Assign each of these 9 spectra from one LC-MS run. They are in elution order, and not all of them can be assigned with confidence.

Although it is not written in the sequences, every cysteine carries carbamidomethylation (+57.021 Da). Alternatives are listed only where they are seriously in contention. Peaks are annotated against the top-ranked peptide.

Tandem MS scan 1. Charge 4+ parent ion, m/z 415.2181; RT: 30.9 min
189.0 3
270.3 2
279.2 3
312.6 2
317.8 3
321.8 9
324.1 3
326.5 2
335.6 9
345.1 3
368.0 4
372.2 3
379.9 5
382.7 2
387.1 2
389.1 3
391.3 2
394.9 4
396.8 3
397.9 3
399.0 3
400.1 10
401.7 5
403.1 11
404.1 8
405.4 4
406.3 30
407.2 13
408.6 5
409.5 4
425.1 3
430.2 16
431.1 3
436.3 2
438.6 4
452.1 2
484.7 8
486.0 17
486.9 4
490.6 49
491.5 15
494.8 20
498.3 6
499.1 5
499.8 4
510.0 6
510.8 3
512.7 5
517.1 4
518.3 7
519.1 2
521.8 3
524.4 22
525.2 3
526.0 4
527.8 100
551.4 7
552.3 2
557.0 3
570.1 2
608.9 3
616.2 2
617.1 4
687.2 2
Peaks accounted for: [(430.2, "y7++"), (494.8, "y8++"), (406.3, "y10+++"), (490.6, "y12+++"), (524.4, "y13+++"), (189.0, "b2+"), (335.6, "b6++"), (400.1, "b7++"), (486.0, "y8-H2O++")]
Proposed peptide: STRPDLEDKVDNIR (confidence 0.98)
Chemical formula: C68H116N22O26
Precursor error: +0.1 ppm
Measured neutral mass: 1656.843 Da

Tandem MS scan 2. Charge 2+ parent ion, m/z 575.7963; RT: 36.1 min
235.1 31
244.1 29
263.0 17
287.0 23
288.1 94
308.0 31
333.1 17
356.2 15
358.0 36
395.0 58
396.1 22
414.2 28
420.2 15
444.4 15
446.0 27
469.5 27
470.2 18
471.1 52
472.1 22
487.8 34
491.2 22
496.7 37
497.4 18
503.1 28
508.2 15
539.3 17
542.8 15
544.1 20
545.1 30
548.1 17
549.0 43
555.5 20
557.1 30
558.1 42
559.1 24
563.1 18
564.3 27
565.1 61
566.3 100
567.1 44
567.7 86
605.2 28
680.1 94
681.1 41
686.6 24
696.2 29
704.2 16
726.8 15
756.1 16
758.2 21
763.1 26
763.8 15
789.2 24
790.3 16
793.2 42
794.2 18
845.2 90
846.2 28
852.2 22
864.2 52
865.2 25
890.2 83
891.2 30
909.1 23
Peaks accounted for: [(395.0, "y3+"), (508.2, "y4+"), (565.1, "y5+"), (680.1, "y6+"), (793.2, "y7+"), (864.2, "y8+"), (496.7, "y9++"), (287.0, "b3+"), (358.0, "b4+"), (471.1, "b5+"), (548.1, "y5-NH3+"), (566.3, "precursor-H2O++"), (396.1, "y3+ isotope"), (472.1, "b5+ isotope"), (681.1, "y6+ isotope"), (794.2, "y7+ isotope"), (865.2, "y8+ isotope")]
Proposed peptide: TGQAIDGLGYR (confidence 0.95)
Chemical formula: C49H79N15O17
Precursor error: +0.2 ppm
Measured neutral mass: 1149.578 Da

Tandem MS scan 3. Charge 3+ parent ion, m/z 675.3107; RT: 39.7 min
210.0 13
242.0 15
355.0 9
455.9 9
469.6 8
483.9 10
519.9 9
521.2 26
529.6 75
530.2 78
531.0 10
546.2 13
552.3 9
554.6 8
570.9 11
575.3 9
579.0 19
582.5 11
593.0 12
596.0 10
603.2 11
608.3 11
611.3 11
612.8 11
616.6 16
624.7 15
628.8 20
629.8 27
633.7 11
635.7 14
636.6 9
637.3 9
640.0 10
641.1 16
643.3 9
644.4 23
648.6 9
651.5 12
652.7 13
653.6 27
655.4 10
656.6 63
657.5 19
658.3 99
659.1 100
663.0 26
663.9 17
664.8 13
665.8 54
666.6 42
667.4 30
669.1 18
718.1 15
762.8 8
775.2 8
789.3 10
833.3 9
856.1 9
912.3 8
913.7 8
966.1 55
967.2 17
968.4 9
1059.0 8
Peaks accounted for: [(718.1, "y6+"), (530.2, "y9++"), (856.1, "y15++"), (912.3, "y16++"), (483.9, "b9++"), (833.3, "b15++")]
Proposed peptide: VTIDGHEDVPENDEDALR (confidence 0.50); alternatively something else (confidence 0.50)
Measured neutral mass: 2022.910 Da

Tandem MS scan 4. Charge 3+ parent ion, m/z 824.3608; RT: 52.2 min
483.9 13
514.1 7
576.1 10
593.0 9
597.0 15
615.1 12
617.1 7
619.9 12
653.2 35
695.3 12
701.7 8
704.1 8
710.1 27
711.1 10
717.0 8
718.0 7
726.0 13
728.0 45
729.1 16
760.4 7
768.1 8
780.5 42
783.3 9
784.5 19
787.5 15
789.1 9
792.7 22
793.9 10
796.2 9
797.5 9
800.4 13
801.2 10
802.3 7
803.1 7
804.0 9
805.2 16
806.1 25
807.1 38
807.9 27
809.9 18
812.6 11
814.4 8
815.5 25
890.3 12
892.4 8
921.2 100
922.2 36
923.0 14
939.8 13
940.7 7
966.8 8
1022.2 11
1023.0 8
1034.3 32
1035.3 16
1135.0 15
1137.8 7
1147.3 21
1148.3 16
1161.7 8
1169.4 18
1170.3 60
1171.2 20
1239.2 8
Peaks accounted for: nothing assigned
Proposed peptide: not identified
Measured neutral mass: 2470.061 Da

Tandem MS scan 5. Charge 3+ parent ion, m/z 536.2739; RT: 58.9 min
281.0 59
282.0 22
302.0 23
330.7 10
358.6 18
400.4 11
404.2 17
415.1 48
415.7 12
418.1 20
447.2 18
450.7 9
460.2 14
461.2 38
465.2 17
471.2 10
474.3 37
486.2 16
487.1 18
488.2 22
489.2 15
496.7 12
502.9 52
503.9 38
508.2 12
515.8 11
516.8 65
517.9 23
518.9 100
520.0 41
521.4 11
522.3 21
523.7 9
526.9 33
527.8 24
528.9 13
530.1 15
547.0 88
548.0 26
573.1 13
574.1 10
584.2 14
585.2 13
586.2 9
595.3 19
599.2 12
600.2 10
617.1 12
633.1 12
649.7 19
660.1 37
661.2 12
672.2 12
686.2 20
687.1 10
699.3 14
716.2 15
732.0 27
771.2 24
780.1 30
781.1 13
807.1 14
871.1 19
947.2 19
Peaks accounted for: nothing assigned
Proposed peptide: no reliable match
Measured neutral mass: 1605.800 Da

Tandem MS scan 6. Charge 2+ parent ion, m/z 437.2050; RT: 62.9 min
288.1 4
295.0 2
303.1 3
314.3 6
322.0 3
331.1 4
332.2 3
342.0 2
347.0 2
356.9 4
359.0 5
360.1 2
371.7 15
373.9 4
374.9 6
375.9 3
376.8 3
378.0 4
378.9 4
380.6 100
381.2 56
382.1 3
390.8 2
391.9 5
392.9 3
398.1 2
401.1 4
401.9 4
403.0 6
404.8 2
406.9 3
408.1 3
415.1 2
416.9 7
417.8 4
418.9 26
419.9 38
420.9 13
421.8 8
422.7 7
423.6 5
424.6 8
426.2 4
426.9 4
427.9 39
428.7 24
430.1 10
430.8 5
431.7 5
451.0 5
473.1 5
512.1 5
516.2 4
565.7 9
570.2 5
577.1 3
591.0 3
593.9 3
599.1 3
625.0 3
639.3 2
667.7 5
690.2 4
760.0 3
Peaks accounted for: nothing assigned
Proposed peptide: unassigned
Measured neutral mass: 872.395 Da

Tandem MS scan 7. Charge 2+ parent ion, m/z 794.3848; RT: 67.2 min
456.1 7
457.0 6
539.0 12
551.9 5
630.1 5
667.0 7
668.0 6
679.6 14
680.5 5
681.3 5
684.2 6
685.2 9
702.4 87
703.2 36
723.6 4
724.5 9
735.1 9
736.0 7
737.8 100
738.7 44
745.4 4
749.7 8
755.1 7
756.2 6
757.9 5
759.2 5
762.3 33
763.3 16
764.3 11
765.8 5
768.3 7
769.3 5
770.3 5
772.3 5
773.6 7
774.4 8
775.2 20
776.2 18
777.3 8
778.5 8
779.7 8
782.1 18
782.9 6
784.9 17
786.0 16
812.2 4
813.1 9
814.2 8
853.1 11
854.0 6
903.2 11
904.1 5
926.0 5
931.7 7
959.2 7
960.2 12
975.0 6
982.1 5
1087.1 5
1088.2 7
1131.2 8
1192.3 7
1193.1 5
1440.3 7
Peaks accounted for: nothing assigned
Proposed peptide: none found
Measured neutral mass: 1586.755 Da

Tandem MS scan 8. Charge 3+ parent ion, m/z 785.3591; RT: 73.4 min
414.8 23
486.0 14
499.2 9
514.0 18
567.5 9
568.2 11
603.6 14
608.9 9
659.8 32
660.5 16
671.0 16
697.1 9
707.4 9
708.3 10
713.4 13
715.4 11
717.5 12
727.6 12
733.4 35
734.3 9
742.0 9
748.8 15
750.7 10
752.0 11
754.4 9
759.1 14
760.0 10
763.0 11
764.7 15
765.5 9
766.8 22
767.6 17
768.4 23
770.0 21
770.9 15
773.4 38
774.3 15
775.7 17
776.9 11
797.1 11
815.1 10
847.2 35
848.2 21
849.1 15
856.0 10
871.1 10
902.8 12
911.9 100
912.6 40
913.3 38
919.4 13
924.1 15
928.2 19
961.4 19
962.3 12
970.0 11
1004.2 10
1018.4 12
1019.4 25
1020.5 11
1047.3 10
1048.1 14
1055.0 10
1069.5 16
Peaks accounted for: [(603.6, "y11++"), (659.8, "y12++"), (733.4, "y13++"), (847.2, "y15++"), (911.9, "y16++"), (961.4, "y17++"), (1069.5, "y19++"), (1055.0, "b19++")]
Proposed peptide: ESTDVEDLFIAHISGMDTM(+15.99)AR (confidence 0.60); alternatively ESTDVEDLFIAHISGM(+15.99)DTMAR (confidence 0.35)
Measured neutral mass: 2353.055 Da

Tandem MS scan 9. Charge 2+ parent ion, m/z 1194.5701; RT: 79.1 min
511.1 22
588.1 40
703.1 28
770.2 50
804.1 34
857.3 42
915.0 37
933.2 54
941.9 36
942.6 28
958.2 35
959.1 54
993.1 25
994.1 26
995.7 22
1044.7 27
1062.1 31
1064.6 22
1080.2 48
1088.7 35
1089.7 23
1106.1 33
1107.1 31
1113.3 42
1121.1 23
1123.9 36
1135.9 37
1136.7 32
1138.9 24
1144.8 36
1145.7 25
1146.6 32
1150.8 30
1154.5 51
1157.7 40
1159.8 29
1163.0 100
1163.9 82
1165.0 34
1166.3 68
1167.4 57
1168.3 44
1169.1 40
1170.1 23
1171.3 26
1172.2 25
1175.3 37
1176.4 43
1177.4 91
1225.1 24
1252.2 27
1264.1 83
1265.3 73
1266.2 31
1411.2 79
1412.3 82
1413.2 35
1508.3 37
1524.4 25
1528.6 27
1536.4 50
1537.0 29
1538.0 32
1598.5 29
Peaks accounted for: [(1225.1, "y10+"), (1411.2, "y12+"), (1508.3, "y13+"), (1064.6, "b10+"), (1412.3, "y12+ isotope")]
Proposed peptide: CVGGEDFDPSVHCNRKLIGAR selected as M+1 (confidence 0.20); alternatively RMTEANTMELFIAVTSADEMK (confidence 0.10); alternatively something else (confidence 0.70)
Measured neutral mass: 2387.126 Da (M+1 peak)

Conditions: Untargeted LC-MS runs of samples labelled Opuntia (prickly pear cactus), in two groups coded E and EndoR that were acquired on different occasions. The proteins were cleaved with trypsin. The technique used to fragment the peptides was CID. Low-resolution MS/MS; allow 0.5 m/z on fragment masses.